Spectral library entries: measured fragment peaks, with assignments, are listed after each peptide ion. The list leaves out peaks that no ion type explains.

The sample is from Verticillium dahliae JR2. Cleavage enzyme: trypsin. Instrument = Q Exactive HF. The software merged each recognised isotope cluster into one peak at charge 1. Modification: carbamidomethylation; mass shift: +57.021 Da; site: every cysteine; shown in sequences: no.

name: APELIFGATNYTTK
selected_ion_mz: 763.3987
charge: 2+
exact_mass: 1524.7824
mzs: [120.0813, 129.1023, 130.0868, 136.0757, 141.1022, 147.1129, 169.0975, 199.1080, 227.1025, 243.1346, 248.1603, 280.1305, 298.1398, 340.1864, 349.2077, 383.2294, 411.2241, 496.3132, 512.2758, 524.3123, 626.3146, 727.3618, 855.4211, 984.4820, 1002.4890, 1115.5673, 1228.6606]
intensities: [31, 21, 6, 17, 28, 17, 32, 19, 49, 14, 6, 6, 71, 48, 14, 27, 47, 21, 6, 7, 20, 14, 61, 5, 100, 39, 34]
label: ["imm F", "y1-H2O+", "y1-NH3+", "imm Y", "a2+", "y1+", "b2+", "PE-CO internal", "PE internal", "EL internal", "y2+", "b3-H2O+", "b3+", "PEL internal", "y3+", "a4+", "b4+", "a5+", "y4+", "b5+", "y5+", "y6+", "y8+", "y9-H2O+", "y9+", "y10+", "y11+"]
Chance of being right: 0.99

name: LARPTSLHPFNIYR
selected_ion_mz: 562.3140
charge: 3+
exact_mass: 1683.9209
mzs: [120.0809, 136.0760, 157.1334, 171.1128, 175.1194, 199.1079, 217.1340, 235.1196, 245.1277, 262.1195, 321.1559, 338.1827, 341.2298, 359.1693, 451.2635, 565.3104, 598.3670, 617.8372, 626.3627, 711.4511, 739.4473, 792.4013, 809.4316, 848.5083, 876.5062]
intensities: [10, 14, 1, 2, 13, 1, 11, 1, 4, 1, 3, 4, 5, 9, 4, 22, 1, 1, 12, 35, 47, 3, 100, 24, 25]
label: ["imm F", "imm Y", "a2+", "PT-CO internal", "y1+", "PT internal", "PF-CO internal", "HP internal", "PF internal", "FN internal", "y2-NH3+", "y2+", "b3+", "PFN internal", "y3+", "y4+", "a6+", "b11++", "b6+", "a7+", "b7+", "y6-NH3+", "y6+", "a8+", "b8+"]
Chance of being right: 0.99

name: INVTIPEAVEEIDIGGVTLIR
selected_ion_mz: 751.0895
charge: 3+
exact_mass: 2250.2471
mzs: [175.1196, 183.1135, 187.1452, 197.1284, 199.1081, 201.1239, 211.1077, 214.1187, 215.1395, 227.1030, 228.1344, 229.1172, 241.0826, 259.0922, 271.1767, 288.2051, 297.1564, 298.1390, 315.1678, 327.2023, 358.1596, 397.2093, 401.2870, 410.2393, 428.2506, 429.1987, 487.2049, 502.3365, 513.3413, 523.3233, 526.2526, 541.3356, 601.4016, 655.2940, 658.4251, 715.4468, 820.4540, 828.5316, 838.4663, 943.5577, 1056.6433, 1167.6832, 1185.6805, 1314.7156, 1423.7350]
intensities: [6, 1, 1, 1, 1, 5, 2, 1, 3, 8, 20, 4, 1, 4, 3, 4, 10, 16, 2, 6, 1, 9, 3, 32, 13, 1, 2, 11, 3, 18, 10, 9, 3, 18, 28, 100, 1, 33, 3, 58, 16, 1, 11, 14, 1]
label: ["y1+", "VT-H2O internal", "TI-CO internal", "TI-H2O internal", "PE-CO internal", "VT internal", "b2-NH3+", "NV internal", "TI internal", "PE internal", "b2+", "VE internal", "EE-H2O internal", "EE internal", "y2-NH3+", "y2+", "NVT-H2O internal", "PEA internal", "NVT internal", "b3+", "VEE internal", "PEAV internal", "y3+", "b4-H2O+", "b4+", "EAVE internal", "EEID internal", "y4+", "a5+", "b5-H2O+", "PEAVE internal", "b5+", "y5+", "PEAVEE internal", "y6+", "y7+", "b8-H2O+", "y8+", "b8+", "y9+", "y10+", "y11-H2O+", "y11+", "y12+", "b13+"]
Chance of being right: 0.99

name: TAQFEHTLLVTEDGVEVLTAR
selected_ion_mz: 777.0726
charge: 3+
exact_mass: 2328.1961
mzs: [175.1196, 183.1131, 201.1239, 347.2041, 460.2887, 559.3568, 688.3976, 815.3608, 844.4838, 928.4462, 959.5079, 1041.5286, 1070.5635, 1088.5623, 1140.5966, 1189.6036]
intensities: [21, 14, 19, 14, 14, 46, 100, 42, 48, 44, 68, 81, 11, 33, 40, 43]
label: ["y1+", "VT-H2O internal", "VT internal", "y3+", "y4+", "y5+", "y6+", "b7+", "y8+", "b8+", "y9+", "b9+", "y10-H2O+", "y10+", "b10+", "y11+"]
Chance of being right: 0.99

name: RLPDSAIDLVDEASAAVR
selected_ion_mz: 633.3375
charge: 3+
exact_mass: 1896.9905
mzs: [171.1142, 175.1192, 185.1275, 187.1076, 201.1229, 213.0885, 215.1031, 229.1179, 245.0765, 257.1630, 270.1938, 274.1884, 328.1888, 345.2224, 416.2628, 482.2701, 486.2740, 503.2930, 551.2951, 569.3013, 574.3311, 640.3423, 686.3571, 703.3756, 753.4189, 800.3911, 818.4017, 868.4534, 917.4709, 981.5396, 1030.5464, 1080.5950, 1145.5715, 1195.6366]
intensities: [1, 11, 2, 1, 5, 3, 1, 10, 6, 1, 2, 2, 3, 5, 8, 5, 1, 23, 2, 7, 27, 37, 1, 21, 8, 1, 72, 100, 23, 35, 2, 4, 2, 4]
label: ["AV internal", "y1+", "AI internal", "VD-CO internal", "ID-CO internal", "PD internal", "VD internal", "ID internal", "DE internal", "y2-NH3+", "b2+", "y2+", "DLV internal", "y3+", "y4+", "b4+", "y5-NH3+", "y5+", "b5-H2O+", "b5+", "y6+", "b6+", "y7-NH3+", "y7+", "b7+", "y8-H2O+", "y8+", "b8+", "y9+", "b9+", "y10+", "b10+", "y11+", "b11+"]
Chance of being right: 0.99

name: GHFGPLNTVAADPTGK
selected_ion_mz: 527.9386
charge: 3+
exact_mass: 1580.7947
mzs: [110.0718, 120.0815, 129.1027, 130.0869, 143.0812, 143.1182, 147.1133, 167.0934, 171.1137, 183.1495, 186.1243, 195.0886, 204.1348, 211.1449, 258.1098, 315.1670, 325.1881, 342.1564, 384.2254, 399.1795, 402.2355, 412.7068, 496.2289, 517.2623, 581.3188, 588.2992, 609.3168, 659.3352, 706.3312, 723.3562, 758.4027, 806.3909, 824.4035]
intensities: [16, 17, 23, 8, 3, 25, 8, 10, 8, 17, 3, 25, 19, 9, 4, 4, 4, 10, 10, 9, 100, 3, 3, 11, 3, 19, 24, 85, 4, 19, 11, 17, 9]
label: ["imm H", "imm F", "y1-H2O+", "y1-NH3+", "AA internal", "VA-CO internal", "y1+", "a2+", "VA internal", "PL-CO internal", "y2-H2O+", "b2+", "y2+", "PL internal", "AAD internal", "NTV internal", "PLN internal", "b3+", "y4-H2O+", "b4+", "y4+", "b8++", "b5+", "y5+", "a6+", "y6+", "b6+", "y7+", "b7-NH3+", "b7+", "y8+", "b8-H2O+", "b8+"]
Chance of being right: 0.99